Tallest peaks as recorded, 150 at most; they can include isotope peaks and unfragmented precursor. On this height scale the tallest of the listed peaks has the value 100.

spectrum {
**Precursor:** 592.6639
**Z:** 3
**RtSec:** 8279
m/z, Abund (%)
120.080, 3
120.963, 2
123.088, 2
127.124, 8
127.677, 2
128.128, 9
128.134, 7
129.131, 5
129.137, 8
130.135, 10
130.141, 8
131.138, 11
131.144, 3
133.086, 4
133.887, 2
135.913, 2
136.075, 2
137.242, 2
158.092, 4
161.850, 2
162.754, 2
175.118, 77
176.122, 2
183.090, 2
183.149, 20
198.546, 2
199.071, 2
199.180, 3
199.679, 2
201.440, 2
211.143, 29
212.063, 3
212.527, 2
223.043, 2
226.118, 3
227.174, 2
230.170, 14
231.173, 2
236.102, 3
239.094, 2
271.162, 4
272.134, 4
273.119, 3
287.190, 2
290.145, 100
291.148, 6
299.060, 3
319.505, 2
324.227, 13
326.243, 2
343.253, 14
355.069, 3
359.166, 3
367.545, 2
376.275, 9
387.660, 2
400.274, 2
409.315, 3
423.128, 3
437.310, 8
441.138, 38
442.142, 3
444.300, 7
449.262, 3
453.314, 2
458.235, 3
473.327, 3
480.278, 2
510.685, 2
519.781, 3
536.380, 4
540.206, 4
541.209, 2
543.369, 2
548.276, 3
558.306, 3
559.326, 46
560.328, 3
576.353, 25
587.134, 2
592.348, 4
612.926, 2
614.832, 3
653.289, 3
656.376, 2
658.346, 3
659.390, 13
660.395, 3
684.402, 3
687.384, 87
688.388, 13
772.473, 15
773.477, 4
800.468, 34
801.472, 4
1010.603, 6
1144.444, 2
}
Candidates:
1) [TMT6plex]-LTDQLPLIIVC[Trioxidation]DR | strong, 90%
Elemental formula: C74[13C]4H135N18[15N]O25S
Theoretical neutral mass: 1774.9702 Da
Cleavages seen: 11 of 12
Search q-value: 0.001
Stretches of unproven order: P6-L7
Marked peaks:
y2 290.15
b4 687.38
y1 175.12
b3 559.33
y3 441.14
b5 800.47
LP internal 211.14
LP-CO internal 183.15
a5 772.47
intact tag 230.17
b1 343.25
a4 659.39
b4 iso1 688.39
LPL internal 324.23
reporter 131.14
reporter 130.14
reporter 128.13
LPLI internal 437.31
reporter 127.12
reporter 130.14
reporter 129.14
reporter 128.13
b2 444.30
b7 1010.60
y2 iso1 291.15
reporter 129.13
y4 540.21
b5 iso1 801.47
PLIIV internal 536.38
y1-NH3 158.09
a5 iso1 773.48
y2-H2O 272.13
b3 iso1 560.33
a4 iso1 660.40
y3-H2O 423.13
reporter 131.14
LI-CO internal 199.18
y5 653.29
y3 iso1 442.14
y2-NH3 273.12
LI internal 227.17
y4 iso1 541.21
intact tag iso1 231.17
y1 iso1 176.12
IIV internal 326.24

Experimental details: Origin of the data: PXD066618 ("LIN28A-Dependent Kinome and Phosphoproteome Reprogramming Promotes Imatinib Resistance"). The sample is from Homo sapiens. Experimental condition: material: cells; medium: IMDM with GlutaMAX and 10% fetal bovine serum; extract: pSer/pThr phosphopeptides (Ti4+-IMAC). Enzyme used for proteolysis: trypsin. Run on Q Exactive Plus, fragmented with HCD.